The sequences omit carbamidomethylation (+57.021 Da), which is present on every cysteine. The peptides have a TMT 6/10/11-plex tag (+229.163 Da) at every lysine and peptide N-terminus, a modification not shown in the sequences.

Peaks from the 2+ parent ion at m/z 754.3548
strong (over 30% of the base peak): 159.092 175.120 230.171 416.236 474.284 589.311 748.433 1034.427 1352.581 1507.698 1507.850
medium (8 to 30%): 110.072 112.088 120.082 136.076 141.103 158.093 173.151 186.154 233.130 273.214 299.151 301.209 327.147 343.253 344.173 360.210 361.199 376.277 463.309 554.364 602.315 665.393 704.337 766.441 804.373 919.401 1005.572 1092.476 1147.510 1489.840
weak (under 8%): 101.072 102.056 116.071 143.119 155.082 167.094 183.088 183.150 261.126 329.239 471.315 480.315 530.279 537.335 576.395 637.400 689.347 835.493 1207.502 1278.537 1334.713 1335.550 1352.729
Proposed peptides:
1. ADWSDDDIWR - confident
Modifications: only the fixed ones
Formula: C64[13C]4H95N16[15N]O22
Calculated monoisotopic mass: 1506.6942 Da
Mass error: +0.6 ppm
Peptide ends: one end was not made by the enzyme
Order not fixed by the main ion series: none
Peak labels: imm(R-NH3) = 112.088, y1-NH3 = 158.093, imm(W) = 159.092, y1 = 175.120, tag ion = 230.171, a1 = 273.214, b1 = 301.209, y2-NH3 = 344.173, y2 = 361.199, b2 = 416.236, y3 = 474.284, y4 = 589.311, b3 = 602.315, b4 = 689.347, y5 = 704.337, b5 = 804.373, b6 = 919.401, b7 = 1034.427, y8 = 1092.476, b8 = 1147.510, y9 = 1207.502, precursor = 1507.698

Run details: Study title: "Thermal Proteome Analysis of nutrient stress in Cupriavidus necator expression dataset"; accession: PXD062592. The analysed material came from Cupriavidus necator H16. Recorded for this sample: strain: H16; material: cells. Protein cleavage by trypsin. Acquisition was done on Q Exactive. Where isotope peaks gave a fragment's charge, it was converted to its singly charged m/z.